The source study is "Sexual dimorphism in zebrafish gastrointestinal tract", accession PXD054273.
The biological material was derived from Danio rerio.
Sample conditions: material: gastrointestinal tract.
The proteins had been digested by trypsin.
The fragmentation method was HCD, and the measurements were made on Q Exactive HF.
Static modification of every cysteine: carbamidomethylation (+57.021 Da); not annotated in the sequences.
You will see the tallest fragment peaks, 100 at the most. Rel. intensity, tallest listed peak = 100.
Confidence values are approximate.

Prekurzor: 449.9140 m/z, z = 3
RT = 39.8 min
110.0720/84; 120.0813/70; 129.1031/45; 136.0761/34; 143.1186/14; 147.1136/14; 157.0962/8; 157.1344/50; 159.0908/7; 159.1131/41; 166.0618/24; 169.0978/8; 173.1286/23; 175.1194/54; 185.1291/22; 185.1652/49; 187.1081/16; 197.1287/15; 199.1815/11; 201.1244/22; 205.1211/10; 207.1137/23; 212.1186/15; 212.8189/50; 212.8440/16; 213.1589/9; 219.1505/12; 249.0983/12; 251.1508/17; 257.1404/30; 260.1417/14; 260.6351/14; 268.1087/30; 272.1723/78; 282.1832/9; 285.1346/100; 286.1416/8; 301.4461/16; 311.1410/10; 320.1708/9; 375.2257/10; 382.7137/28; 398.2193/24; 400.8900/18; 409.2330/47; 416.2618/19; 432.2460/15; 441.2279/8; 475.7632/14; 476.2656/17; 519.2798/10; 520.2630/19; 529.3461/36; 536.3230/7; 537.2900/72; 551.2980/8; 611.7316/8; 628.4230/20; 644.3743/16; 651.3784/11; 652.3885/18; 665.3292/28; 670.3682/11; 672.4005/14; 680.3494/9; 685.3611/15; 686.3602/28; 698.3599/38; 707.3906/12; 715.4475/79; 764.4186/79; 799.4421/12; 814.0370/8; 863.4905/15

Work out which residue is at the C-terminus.
R (arginine).

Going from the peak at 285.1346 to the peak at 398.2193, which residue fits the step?
The gap is 113.0847, which matches leucine or isoleucine (L/I), residue mass 113.0841.

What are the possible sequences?
FHLSVGGIQHPR (very high)

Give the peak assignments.
285.1346 b2
110.0720 immonium H
764.4186 y7
272.1723 y2
537.2900 y4
120.0813 immonium F
175.1194 y1
409.2330 y3
129.1031 internal-VG-CO
159.1131 internal-SV-CO
698.3599 b7
257.1404 a2
382.7137 y7²⁺
398.2193 b3
173.1286 internal-LS-CO
201.1244 internal-LS
520.2630 y4-NH3
400.8900 y11³⁺
251.1508 internal-HL
476.2656 internal-IQHP
187.1081 internal-SV
432.2460 y8²⁺
863.4905 y8
475.7632 y9²⁺
260.6351 y4-NH3²⁺
707.3906 y6
670.3682 a7
519.2798 y4-H2O
205.1211 y3²⁺
680.3494 b7-H2O
169.0978 internal-SV-H2O
157.0962 internal-VG